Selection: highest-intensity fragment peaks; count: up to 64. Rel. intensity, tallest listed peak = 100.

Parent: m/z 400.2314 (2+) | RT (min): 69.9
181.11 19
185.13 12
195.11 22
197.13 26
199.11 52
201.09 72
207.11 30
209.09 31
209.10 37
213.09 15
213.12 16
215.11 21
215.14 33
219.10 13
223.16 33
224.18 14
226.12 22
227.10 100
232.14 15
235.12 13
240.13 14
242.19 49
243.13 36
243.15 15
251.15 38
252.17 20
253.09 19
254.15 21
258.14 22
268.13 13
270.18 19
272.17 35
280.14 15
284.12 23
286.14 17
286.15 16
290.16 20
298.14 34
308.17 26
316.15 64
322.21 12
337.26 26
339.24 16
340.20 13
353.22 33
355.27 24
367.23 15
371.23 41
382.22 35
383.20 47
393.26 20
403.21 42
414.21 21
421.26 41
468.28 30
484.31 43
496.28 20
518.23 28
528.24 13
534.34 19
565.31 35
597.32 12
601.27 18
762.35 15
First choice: LKIEPEA, 98%
Calculated mass: 798.4487 Da
Precursor mass error: -0.6 ppm
Intensity explained: 20%
Cleavages seen: 4 of 6
From protein: HTH HARE-type domain-containing protein (CT1399, Q8KCL6)
Residues whose order the peaks leave open: L1-K2, E6-A7
Fragment ions: 201.09: y2-H2O, 219.10: y2, 224.18: b2-H2O, 242.19: b2, 298.14: y3-H2O, 316.15: y3, 337.26: b3-H2O, 355.27: b3, 484.31: b4

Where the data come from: The sample material stems from Chlorobaculum tepidum TLS. Sample conditions: material: whole cell lysate; time: 20 hours post incubation. Peptides were generated by digestion with trypsin. Peptide fragmentation: HCD.